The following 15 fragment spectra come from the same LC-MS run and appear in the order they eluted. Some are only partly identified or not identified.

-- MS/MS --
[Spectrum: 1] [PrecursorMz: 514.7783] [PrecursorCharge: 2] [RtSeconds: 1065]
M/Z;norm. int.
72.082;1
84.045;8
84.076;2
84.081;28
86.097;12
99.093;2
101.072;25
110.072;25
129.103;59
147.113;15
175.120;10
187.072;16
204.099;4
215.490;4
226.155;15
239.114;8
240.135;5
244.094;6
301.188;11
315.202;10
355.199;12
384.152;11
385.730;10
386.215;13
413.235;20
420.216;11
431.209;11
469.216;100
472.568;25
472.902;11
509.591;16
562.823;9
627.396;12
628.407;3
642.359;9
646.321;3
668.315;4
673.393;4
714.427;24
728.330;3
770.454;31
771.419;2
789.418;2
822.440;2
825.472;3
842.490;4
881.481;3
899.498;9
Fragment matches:
- 147.113: y1+
- 627.396: y5+
- 714.427: y6+
- 842.490: y7+
- 187.072: b2+
- 129.103: y1-H2O+
- 413.235: y7-NH3++
- 384.152: b4-H2O+
- 84.045: imm Q-NH3
- 84.081: imm K-NH3
- 86.097: imm L/I
- 101.072: imm Q
Match: ADQSLPNRK, very strong, 98%
Share of listed intensity explained: 37%
Source protein: Zinc finger CCHC domain-containing protein 9 (Zcchc9, Q8R1J3)
Measured neutral mass: 1027.542 Da

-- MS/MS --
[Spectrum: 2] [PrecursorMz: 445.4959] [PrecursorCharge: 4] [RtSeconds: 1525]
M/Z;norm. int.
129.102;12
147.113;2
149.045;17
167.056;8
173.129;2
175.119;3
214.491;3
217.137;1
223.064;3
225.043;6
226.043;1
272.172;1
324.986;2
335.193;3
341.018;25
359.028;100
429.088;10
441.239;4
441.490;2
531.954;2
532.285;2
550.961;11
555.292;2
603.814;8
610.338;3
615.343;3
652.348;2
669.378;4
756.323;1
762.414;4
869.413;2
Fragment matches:
- 175.119: y1+
- 272.172: y2+
- 669.378: y6+
- 335.193: y6++
- 531.954: y15+++
- 550.961: y16+++
- 652.348: y6-NH3+
- 441.239: prec-NH3++++
- 441.490: prec-NH3++++ M+1
- 532.285: y15+++ M+1
Match: KGSGPDRDAILPGSRPR, strong, 90%
Share of listed intensity explained: 14%
Source protein: Dual specificity protein kinase TTK (Ttk, P35761)
Measured neutral mass: 1777.954 Da

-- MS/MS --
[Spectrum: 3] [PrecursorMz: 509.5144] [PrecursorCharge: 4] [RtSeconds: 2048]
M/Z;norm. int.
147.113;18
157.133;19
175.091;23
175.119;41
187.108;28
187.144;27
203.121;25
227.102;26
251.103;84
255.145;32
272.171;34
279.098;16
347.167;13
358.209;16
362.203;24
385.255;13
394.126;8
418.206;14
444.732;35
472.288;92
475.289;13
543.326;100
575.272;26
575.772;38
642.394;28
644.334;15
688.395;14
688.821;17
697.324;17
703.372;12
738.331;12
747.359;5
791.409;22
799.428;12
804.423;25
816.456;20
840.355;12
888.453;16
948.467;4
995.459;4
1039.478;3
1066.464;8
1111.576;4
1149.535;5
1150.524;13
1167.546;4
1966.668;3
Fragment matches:
- 175.119: y1+
- 272.171: y2+
- 385.255: y3+
- 472.288: y4+
- 543.326: y5+
- 642.394: y6+
- 1167.546: b10+
- 697.324: b12++
- 255.145: y2-NH3+
- 948.467: b8-NH3+
- 1149.535: b10-H2O+
- 1150.524: b10-NH3+
- 575.272: b10-H2O++
- 575.772: b10-NH3++
- 688.821: b12-NH3++
- 227.102: internal-PE
Match: QAKPQHFQSDPEVASLPR, strong, 90%
Share of listed intensity explained: 47%
Source protein: Sal-like protein 1 (Sall1, Q9ER74)
Measured neutral mass: 2034.028 Da

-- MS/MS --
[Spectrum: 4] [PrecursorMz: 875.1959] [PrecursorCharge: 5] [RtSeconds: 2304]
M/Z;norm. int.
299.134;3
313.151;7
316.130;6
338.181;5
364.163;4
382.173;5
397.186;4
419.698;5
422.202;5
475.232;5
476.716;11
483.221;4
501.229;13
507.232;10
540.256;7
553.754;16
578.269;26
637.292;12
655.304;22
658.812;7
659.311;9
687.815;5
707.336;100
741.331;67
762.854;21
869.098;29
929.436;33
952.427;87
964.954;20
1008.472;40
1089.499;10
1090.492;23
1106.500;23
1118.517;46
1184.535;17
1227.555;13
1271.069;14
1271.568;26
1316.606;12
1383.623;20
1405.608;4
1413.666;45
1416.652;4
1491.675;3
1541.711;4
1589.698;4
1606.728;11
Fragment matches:
- 338.181: y2+
- 1316.606: y10+
- 658.812: y10++
- 1413.666: y11+
- 707.336: y11++
- 1541.711: y12+
- 929.436: y15++
- 964.954: y16++
- 1008.472: y17++
- 1118.517: y19++
- 1227.555: y21++
- 1271.069: y22++
- 1383.623: y24++
- 1089.499: y29+++
- 299.134: b3+
- 507.232: b5+
- 578.269: b6+
- 741.331: b7+
- 419.698: b8++
- 952.427: b9+
- 476.716: b9++
- 1106.500: b11+
- 553.754: b11++
- 1606.728: b16+
- 762.854: y12-NH3++
- 637.292: b13-NH3++
- 687.815: b14-NH3++
- 1589.698: b16-NH3+
- 313.151: internal-SQP
- 501.229: internal-PSTSQ
- 540.256: internal-PHAAY
- 659.311: y10++ M+1
- 1271.568: y22++ M+1
Match: SNPHAAYPNPGPSTSQPQSSMGYSATSQQPPQYSHQTHRY, strong, 90%
Share of listed intensity explained: 84%
Source protein: Cyclin-dependent kinase 8 (Cdk8, Q8R3L8)
Measured neutral mass: 4370.943 Da

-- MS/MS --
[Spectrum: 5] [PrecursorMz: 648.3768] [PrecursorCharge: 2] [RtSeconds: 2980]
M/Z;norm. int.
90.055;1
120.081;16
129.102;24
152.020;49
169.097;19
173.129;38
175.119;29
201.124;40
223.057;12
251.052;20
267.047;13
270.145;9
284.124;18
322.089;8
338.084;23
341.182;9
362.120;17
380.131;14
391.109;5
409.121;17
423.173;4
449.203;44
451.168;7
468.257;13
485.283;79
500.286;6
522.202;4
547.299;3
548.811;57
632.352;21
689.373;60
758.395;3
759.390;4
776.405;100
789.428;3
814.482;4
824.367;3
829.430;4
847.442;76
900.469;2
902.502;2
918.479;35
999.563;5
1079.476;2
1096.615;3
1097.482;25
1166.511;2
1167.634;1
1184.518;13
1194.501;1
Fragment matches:
- 175.119: y1+
- 547.299: y5+
- 789.428: y7+
- 902.502: y8+
- 999.563: y9+
- 500.286: y9++
- 1096.615: y10+
- 548.811: y10++
- 120.081: imm F
Match: KAPPLLEGAPFR, strong, 90%
Share of listed intensity explained: 13%
Source protein: Transcription initiation factor TFIID subunit 6 (Taf6, Q62311)
Measured neutral mass: 1294.739 Da

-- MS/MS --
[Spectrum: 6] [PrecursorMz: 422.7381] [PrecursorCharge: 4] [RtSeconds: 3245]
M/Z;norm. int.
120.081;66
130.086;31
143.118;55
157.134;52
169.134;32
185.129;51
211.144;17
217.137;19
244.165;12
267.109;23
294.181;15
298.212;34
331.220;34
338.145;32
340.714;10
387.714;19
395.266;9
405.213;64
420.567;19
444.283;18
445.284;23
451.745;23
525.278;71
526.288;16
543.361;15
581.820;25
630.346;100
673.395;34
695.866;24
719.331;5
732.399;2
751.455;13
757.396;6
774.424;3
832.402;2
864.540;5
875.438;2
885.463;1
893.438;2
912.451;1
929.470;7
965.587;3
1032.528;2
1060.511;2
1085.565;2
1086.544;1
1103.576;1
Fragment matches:
- 331.220: y2+
- 774.424: y6+
- 387.714: y6++
- 451.745: y7++
- 525.278: y8++
- 581.820: y9++
- 630.346: y10++
- 420.567: y10+++
- 695.866: y11++
- 185.129: b2+
- 298.212: b3+
- 757.396: y6-NH3+
- 1032.528: y8-NH3+
- 157.134: a2+
- 211.144: internal-PL
- 120.081: imm F
Match: IALMPLFQAEKDRR, very strong, 99%
Share of listed intensity explained: 54%
Source protein: NADH dehydrogenase [ubiquinone] 1 alpha subcomplex subunit 13 (Ndufa13, Q9ERS2)
Measured neutral mass: 1686.923 Da
Probable co-eluting peptide: TTVTLAHLLAAR, 3+, precursor 422.92. Ions: y5+ 543.361, y7+ 751.455, y8+ 864.540, y9+ 965.587

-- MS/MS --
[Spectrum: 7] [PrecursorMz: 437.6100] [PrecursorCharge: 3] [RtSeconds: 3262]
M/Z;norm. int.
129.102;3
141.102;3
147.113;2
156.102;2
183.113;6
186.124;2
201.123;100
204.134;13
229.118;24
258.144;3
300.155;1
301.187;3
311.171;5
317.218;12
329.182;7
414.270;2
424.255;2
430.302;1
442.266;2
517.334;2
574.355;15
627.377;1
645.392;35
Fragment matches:
- 147.113: y1+
- 204.134: y2+
- 317.218: y3+
- 430.302: y4+
- 517.334: y5+
- 129.102: y1-H2O+
- 186.124: y2-H2O+
- 183.113: b2-NH3+
Match: KAPNKALASILGK, strong, 90%
Share of listed intensity explained: 17%
Source protein: SHC-transforming protein 2 (Shc2, Q8BMC3)
Measured neutral mass: 1309.808 Da

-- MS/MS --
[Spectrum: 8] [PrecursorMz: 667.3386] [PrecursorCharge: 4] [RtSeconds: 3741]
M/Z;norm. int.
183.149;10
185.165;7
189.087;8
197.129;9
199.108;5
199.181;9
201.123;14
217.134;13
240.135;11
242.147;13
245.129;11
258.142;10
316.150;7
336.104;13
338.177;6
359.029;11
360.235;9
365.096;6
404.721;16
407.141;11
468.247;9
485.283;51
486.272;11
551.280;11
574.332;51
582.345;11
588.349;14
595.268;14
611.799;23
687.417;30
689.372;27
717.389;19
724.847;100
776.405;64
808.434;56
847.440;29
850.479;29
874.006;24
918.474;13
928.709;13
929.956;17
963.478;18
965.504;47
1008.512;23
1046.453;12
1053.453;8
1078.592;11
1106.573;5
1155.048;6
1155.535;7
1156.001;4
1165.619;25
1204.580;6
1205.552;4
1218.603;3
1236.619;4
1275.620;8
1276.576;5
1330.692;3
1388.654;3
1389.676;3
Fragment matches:
- 582.345: y4+
- 808.434: y6+
- 404.721: y6++
- 1008.512: y8+
- 611.799: b13++
- 724.847: b15++
- 929.956: b19++
- 1204.580: b13-H2O+
Match: RDGGAAASGPRPEPEPLAEPEFIFR, weak, 60%
Measured neutral mass: 2665.325 Da

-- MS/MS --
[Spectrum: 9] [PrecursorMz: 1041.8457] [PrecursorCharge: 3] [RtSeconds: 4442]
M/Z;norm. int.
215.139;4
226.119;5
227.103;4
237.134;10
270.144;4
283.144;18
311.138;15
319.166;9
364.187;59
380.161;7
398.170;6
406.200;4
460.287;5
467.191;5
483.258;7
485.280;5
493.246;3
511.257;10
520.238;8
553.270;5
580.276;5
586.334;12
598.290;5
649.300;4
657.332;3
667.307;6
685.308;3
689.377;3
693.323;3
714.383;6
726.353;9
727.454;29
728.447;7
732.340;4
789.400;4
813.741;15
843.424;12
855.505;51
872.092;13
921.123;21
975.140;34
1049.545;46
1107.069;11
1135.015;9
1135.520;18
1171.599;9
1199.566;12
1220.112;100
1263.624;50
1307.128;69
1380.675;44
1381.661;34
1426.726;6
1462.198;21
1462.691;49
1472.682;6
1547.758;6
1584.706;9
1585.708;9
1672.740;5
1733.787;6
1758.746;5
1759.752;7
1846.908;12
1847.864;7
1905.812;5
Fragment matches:
- 460.287: y4+
- 727.454: y7+
- 855.505: y8+
- 1547.758: y14+
- 1049.545: y19++
- 1107.069: y20++
- 1171.599: y21++
- 1220.112: y22++
- 1263.624: y23++
- 1307.128: y24++
- 1380.675: y25++
- 1462.198: y26++
- 975.140: y26+++
- 364.187: b3+
- 511.257: b4+
- 598.290: b5+
- 685.308: b6+
- 732.340: b13++
- 1135.015: b20++
- 493.246: b4-H2O+
- 580.276: b5-H2O+
- 667.307: b6-H2O+
- 483.258: a4+
- 215.139: internal-TL
- 226.119: internal-QP
- 227.103: internal-PE
- 283.144: internal-YF-CO
- 311.138: internal-YF
- 380.161: internal-YFS-H2O
- 398.170: internal-YFS
- 1135.520: b20++ M+1
- 1462.691: y26++ M+1
Match: SIYFSSPEDHSGRLGPEFFDQPAVTLAR, strong, 90%
Share of listed intensity explained: 72%
Source protein: DNA-3-methyladenine glycosylase (Mpg, Q04841)
Measured neutral mass: 3122.515 Da

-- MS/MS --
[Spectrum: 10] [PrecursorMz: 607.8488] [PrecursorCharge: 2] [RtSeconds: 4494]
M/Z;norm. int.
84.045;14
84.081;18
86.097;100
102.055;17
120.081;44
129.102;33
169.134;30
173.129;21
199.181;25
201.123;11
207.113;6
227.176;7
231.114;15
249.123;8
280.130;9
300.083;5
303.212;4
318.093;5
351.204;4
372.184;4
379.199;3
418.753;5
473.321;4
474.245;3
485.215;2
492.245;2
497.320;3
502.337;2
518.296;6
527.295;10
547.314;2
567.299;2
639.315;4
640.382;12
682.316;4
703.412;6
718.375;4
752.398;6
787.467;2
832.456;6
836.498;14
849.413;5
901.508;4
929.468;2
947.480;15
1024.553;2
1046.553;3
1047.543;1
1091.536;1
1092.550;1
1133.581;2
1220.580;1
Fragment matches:
- 527.295: y5+
- 640.382: y6+
- 836.498: y8+
- 418.753: y8++
- 280.130: b3+
- 379.199: b4+
- 84.045: a1+
- 351.204: a4+
- 86.097: imm L/I
Match: [-17.0265]-QAPVPVLGPTPR, strong, 90%
Share of listed intensity explained: 33%
Source protein: Phosphatidylinositol 3,4,5-trisphosphate 5-phosphatase 1 (Inpp5d, Q9ES52)
Measured neutral mass: 1213.683 Da
Probable co-eluting peptide: SFKEFLLSLDDSVDETEAVKR, 4+, precursor 607.81. Ions: y2+ 303.212, y4+ 473.321, b4+ 492.245, b5+ 639.315, y6+ 703.412, b6+ 752.398, y7+ 832.456, y8+ 947.480, y9+ 1046.553, y10+ 1133.581

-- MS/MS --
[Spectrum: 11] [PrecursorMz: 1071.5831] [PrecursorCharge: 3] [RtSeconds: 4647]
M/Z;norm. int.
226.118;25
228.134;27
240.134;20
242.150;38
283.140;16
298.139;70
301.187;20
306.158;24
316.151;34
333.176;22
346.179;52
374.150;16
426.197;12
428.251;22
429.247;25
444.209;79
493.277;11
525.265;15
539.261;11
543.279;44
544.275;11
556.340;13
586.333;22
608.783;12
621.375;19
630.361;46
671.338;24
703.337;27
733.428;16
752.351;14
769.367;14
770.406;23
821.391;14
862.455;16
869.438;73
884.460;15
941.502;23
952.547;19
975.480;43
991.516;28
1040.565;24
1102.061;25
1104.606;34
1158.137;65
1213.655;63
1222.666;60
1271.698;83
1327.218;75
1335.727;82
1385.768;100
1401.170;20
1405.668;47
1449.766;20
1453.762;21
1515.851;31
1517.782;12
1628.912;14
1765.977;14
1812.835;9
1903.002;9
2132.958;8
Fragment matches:
- 301.187: y3+
- 733.428: y6+
- 991.516: y8+
- 1104.606: y9+
- 1515.851: y13+
- 1765.977: y15+
- 1158.137: y20++
- 1271.698: y22++
- 1335.727: y23++
- 316.151: b3+
- 444.209: b4+
- 543.279: b5+
- 671.338: b6+
- 770.406: b7+
- 1213.655: y21-NH3++
- 1327.218: y23-NH3++
- 298.139: b3-H2O+
- 426.197: b4-H2O+
- 525.265: b5-H2O+
- 869.438: b16-NH3++
- 228.134: internal-QV
- 242.150: internal-LQ
- 428.251: internal-SLQV
Match: DSLQVQVQGNQIHHLGQLLLEEYRLPGK, strong, 90%
Share of listed intensity explained: 52%
Source protein: Eukaryotic translation initiation factor 2D (Eif2d, Q61211)
Measured neutral mass: 3211.727 Da

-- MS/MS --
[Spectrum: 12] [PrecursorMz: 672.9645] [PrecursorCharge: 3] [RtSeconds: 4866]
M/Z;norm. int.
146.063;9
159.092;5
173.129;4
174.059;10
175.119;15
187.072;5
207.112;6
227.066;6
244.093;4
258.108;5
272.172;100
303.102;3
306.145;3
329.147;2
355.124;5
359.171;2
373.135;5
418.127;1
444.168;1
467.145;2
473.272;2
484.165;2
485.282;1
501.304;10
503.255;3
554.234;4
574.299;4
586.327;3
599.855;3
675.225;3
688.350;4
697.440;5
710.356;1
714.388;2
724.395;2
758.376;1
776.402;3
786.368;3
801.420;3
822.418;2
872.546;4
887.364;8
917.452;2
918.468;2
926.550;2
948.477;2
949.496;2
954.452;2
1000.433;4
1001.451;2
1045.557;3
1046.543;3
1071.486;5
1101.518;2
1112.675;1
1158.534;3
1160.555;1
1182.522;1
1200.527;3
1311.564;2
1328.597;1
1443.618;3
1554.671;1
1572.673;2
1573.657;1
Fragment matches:
- 175.119: y1+
- 272.172: y2+
- 688.350: y6+
- 954.452: y8+
- 1101.518: y9+
- 1158.534: y10+
- 174.059: b1+
- 303.102: b2+
- 418.127: b3+
- 675.225: b5+
- 146.063: a1+
- 244.093: internal-DQ
- 258.108: internal-QE
- 329.147: internal-QEA
- 355.124: internal-EDQ-H2O
- 373.135: internal-EDQ
Match: [+42.0106]-MEDQEALGFEHMGLDPR, very strong, 99%
Share of listed intensity explained: 55%
Source protein: Probable ATP-dependent RNA helicase DDX56 (Ddx56, Q9D0R4)
Measured neutral mass: 2015.872 Da

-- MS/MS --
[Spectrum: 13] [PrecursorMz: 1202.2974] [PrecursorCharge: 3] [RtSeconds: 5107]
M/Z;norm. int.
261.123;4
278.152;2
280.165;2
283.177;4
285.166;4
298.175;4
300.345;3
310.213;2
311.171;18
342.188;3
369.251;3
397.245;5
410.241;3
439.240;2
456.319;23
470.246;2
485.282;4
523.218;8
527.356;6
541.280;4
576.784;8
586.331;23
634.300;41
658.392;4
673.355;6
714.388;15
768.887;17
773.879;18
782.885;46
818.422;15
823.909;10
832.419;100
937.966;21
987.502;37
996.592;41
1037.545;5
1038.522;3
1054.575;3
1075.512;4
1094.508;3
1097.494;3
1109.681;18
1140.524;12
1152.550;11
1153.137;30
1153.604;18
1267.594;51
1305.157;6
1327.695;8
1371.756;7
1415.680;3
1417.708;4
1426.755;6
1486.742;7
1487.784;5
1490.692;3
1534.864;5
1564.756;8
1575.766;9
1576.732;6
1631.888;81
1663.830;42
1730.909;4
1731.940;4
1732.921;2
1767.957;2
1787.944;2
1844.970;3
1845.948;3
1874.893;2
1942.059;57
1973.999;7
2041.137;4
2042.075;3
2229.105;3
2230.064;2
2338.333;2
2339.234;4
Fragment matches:
- 456.319: y4+
- 527.356: y5+
- 658.392: y6+
- 996.592: y10+
- 1109.681: y11+
- 1371.756: y13+
- 1631.888: y15+
- 1844.970: y17+
- 1942.059: y18+
- 2041.137: y19+
- 285.166: b2+
- 342.188: b3+
- 439.240: b4+
- 673.355: b6+
- 1037.545: b9+
- 1152.550: b10+
- 576.784: b10++
- 1267.594: b11+
- 634.300: b11++
- 1564.756: b14+
- 782.885: b14++
- 1663.830: b15+
- 832.419: b15++
- 937.966: b17++
- 1973.999: b18+
- 987.502: b18++
- 1305.157: b23++
- 1417.708: b26++
- 773.879: b14-H2O++
- 823.909: b15-NH3++
- 261.123: internal-PY
- 280.165: internal-PSL-H2O
- 298.175: internal-PSL
- 310.213: internal-LVP
- 311.171: internal-VPN
- 397.245: internal-PSLV
- 410.241: internal-VPNV
- 470.246: internal-PAGLM
- 523.218: internal-PYFD
- 541.280: internal-PAGLMA
Match: RQGPPHINHDDPSLVPNVPYFDLPAGLMAPLVK, very strong, 99%
Share of listed intensity explained: 75%
Source protein: Calcium homeostasis endoplasmic reticulum protein (Cherp, Q8CGZ0)
Measured neutral mass: 3603.870 Da

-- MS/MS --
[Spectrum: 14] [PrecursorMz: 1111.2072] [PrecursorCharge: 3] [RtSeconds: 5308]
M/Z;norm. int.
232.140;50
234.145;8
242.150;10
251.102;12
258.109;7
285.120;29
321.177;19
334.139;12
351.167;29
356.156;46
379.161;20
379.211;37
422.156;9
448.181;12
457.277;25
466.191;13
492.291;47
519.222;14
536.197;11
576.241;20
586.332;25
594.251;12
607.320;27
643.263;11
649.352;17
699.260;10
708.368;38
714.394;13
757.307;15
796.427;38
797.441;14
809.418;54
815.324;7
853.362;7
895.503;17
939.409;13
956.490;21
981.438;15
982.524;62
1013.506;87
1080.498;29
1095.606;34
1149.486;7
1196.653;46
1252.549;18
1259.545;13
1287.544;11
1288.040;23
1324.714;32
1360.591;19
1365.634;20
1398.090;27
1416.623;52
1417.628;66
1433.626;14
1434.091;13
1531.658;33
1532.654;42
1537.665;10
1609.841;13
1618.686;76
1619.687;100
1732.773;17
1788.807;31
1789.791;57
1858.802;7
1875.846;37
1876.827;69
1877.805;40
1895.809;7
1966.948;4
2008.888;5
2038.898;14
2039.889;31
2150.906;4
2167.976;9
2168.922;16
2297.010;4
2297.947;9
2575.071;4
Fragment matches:
- 234.145: y2+
- 321.177: y3+
- 649.352: y6+
- 796.427: y7+
- 895.503: y8+
- 982.524: y9+
- 1095.606: y10+
- 1196.653: y11+
- 1324.714: y12+
- 1609.841: y15+
- 1966.948: y19+
- 981.438: b9+
- 1080.498: b10+
- 1252.549: b12+
- 1365.634: b13+
- 1537.665: b15+
- 853.362: b17-NH3++
- 1876.827: b19-H2O+
- 1877.805: b19-NH3+
- 939.409: b19-NH3++
Match: VKFTGDDSMVGDIGDNAGDIQTLSVFNTLSSK, strong, 90%
Share of listed intensity explained: 26%
Source protein: Germinal-center associated nuclear protein (Mcm3ap, Q9WUU9)
Measured neutral mass: 3330.600 Da

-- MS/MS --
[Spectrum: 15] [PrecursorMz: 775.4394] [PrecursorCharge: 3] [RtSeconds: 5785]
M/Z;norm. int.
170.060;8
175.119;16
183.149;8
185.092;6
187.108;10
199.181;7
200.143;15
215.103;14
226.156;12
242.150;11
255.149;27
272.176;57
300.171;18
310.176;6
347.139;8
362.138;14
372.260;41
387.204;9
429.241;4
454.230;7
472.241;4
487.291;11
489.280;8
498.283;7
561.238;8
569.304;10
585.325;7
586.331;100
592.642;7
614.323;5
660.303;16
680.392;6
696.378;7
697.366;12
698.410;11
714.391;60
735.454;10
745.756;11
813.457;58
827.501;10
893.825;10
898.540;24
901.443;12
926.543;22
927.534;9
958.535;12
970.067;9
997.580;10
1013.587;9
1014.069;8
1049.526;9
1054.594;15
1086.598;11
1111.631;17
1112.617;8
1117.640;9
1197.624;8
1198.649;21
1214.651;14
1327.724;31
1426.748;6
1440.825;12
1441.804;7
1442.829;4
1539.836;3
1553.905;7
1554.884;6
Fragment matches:
- 372.260: y3+
- 487.291: y4+
- 827.501: y7+
- 958.535: y8+
- 1086.598: y9+
- 1214.651: y10+
- 1327.724: y11+
- 1440.825: y12+
- 1553.905: y13+
- 300.171: b2+
- 387.204: b3+
- 997.580: b9+
- 1197.624: y10-NH3+
- 272.176: a2+
Match: WLSPSSILLLQQMLQVDPKK, very strong, 99%
Share of listed intensity explained: 26%
Source protein: Maternal embryonic leucine zipper kinase (Melk, Q61846)
Measured neutral mass: 2323.296 Da

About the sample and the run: Origin (species): Mus musculus. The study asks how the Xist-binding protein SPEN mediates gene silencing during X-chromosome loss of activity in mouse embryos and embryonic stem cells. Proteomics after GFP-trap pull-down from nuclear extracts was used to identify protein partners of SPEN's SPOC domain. Sample details: material: nuclear extract; extract: GFP-trap immunoprecipitate. The protein sample was treated with trypsin for digestion. Mass spectrometer Q Exactive HF-X, fragmentation HCD.